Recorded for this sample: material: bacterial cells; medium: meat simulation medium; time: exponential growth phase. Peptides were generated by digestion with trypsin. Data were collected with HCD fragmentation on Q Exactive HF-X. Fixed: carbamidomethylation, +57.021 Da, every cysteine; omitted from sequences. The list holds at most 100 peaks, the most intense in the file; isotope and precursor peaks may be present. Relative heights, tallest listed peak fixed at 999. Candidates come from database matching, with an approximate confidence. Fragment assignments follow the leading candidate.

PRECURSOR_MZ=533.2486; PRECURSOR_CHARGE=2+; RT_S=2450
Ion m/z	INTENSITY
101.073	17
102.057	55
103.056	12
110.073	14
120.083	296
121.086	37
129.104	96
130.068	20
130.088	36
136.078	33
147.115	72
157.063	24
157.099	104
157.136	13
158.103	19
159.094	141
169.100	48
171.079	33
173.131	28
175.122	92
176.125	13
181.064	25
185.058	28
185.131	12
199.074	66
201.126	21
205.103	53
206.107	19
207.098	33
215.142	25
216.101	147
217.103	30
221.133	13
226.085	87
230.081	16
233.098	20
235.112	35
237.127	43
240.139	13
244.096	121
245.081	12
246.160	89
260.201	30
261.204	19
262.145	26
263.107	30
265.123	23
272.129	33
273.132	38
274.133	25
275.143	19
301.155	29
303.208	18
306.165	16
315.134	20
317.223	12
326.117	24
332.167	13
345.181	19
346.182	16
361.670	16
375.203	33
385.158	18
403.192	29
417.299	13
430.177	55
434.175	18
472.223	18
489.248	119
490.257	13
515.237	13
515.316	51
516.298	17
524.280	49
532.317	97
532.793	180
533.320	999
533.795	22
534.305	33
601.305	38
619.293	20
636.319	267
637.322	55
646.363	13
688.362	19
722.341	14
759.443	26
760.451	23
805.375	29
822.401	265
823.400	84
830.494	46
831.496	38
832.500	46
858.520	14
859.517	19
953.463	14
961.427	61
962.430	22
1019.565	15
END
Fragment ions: 175.122 y1+, 246.160 y2+, 375.203 y3+, 489.248 y4+, 636.319 y5+, 822.401 y6+, 244.096 b2+, 430.177 b3+, 472.223 y4-NH3+, 619.293 y5-NH3+, 805.375 y6-NH3+, 403.192 y6-NH3++, 226.085 b2-H2O+, 216.101 a2+, 315.134 int NEA, 102.057 E immonium, 120.083 F immonium, 159.094 W immonium, 121.086 F immonium isotope, 176.125 y1+ isotope, 217.103 a2+ isotope, 637.322 y5+ isotope, 823.400 y6+ isotope
Leading candidate: NEWFNEAR
Conf.: 99%
Molecular formula: C47H64N14O15 | Explained intensity: 39% | Bonds covered: 6 of 7 | Measured neutral mass: 1064.483 Da | Stretches of unproven order: N1-E2